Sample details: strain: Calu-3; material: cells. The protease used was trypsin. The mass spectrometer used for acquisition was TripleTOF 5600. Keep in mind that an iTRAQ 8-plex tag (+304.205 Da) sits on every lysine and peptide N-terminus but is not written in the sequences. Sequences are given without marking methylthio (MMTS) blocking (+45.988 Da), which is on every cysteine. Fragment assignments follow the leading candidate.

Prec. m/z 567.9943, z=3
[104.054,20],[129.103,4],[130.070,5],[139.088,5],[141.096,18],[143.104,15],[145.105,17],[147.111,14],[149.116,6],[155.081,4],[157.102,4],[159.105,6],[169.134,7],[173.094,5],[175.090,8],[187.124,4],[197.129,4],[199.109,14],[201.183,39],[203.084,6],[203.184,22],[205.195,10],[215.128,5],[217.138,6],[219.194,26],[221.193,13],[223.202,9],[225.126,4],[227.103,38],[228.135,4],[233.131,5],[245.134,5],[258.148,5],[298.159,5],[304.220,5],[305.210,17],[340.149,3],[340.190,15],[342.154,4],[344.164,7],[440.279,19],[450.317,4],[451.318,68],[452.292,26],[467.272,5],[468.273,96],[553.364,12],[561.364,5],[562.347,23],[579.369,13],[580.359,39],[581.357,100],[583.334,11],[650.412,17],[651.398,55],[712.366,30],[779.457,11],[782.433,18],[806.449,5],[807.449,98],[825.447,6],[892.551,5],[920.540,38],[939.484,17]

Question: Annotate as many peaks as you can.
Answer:
y1+ +K 451.318
y2+ +E 580.359
y3+ +A 651.398
y4+ +M 782.433
b1+ +Y 468.273
b2+ +L 581.357
b4+ +PE 807.449
b5+ +L 920.540
y2-H2O+ 562.347
a1+ 440.279
a2+ 553.364
a3+ 650.412
a4+ 779.457
int. MA-CO 175.090
int. MA 203.084
int. PE 227.103
imm. M 104.054
tag ion 305.210

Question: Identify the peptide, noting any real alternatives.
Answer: YLPELMAEK [99%]